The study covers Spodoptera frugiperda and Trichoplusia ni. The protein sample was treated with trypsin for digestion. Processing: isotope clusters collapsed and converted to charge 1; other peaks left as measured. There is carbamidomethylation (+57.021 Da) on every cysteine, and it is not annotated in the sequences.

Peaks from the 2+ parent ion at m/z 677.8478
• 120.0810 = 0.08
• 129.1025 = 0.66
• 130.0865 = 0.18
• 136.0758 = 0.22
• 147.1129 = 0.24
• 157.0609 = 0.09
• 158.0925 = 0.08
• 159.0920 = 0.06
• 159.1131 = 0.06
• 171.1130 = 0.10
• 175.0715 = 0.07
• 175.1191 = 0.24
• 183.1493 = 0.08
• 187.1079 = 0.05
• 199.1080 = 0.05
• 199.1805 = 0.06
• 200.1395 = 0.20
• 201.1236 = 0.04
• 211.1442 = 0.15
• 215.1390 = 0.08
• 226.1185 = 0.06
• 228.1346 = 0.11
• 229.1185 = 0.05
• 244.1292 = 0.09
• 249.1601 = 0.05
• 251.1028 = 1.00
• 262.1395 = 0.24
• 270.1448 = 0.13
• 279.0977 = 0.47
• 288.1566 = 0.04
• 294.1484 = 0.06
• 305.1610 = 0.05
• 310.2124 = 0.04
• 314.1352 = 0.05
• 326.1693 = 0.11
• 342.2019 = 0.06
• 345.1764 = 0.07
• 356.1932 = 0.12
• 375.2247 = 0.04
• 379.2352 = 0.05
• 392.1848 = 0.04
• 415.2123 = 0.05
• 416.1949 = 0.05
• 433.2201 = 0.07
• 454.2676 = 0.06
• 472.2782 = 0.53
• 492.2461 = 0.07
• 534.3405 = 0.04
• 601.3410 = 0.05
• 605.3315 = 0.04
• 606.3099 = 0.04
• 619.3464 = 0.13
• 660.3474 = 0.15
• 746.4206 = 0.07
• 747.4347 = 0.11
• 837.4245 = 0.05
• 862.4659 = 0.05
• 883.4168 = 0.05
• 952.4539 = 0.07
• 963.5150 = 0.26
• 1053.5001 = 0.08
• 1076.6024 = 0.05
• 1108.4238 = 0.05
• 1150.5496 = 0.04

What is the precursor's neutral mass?
The m/z less the proton mass (1.00728), all multiplied by 2, is 1353.681 Da.

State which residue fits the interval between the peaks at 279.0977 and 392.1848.
The match is leucine or isoleucine (L/I): gap 113.0871, residue mass 113.0841.

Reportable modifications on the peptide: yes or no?
Negative.

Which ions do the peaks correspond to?
147.1129 -> y1 +K, 262.1395 -> y2 +D, 375.2247 -> y3 +L, 472.2782 -> y4 +P, 619.3464 -> y5 +F, 747.4347 -> y6 +K, 862.4659 -> y7 +D, 963.5150 -> y8 +T, 1076.6024 -> y9 +I, 279.0977 -> b2 +DY, 392.1848 -> b3 +I, 883.4168 -> b7, 129.1025 -> y1-H2O, 130.0865 -> y1-NH3, 244.1292 -> y2-H2O, 454.2676 -> y4-H2O, 601.3410 -> y5-H2O, 251.1028 -> a2, 183.1493 -> int PL-CO, 201.1236 -> int LD-CO, 211.1442 -> int PL, 215.1390 -> int IT, 229.1185 -> int LD, 326.1693 -> int PLD, 345.1764 -> int TDK, 492.2461 -> int TDKF, 120.0810 -> F immonium, 136.0758 -> Y immonium

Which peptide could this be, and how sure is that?
DYITDKFPLDK, probability 0.99

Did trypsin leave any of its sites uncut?
The sequence shows 1: after K6.

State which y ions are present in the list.
y1, y2, y3, y4, y5, y6, y7, y8 and y9.

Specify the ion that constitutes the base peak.
m/z 251.1028 corresponds to a2, i.e. the first 2 residues (DY), charge 1+, minus CO.

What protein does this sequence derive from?
Lysophospholipid acyltransferase 5 (LOC118267183, A0A9R0D1K2, Spodoptera frugiperda), residues 200 to 210 (not unique: other genes encoding it, 1).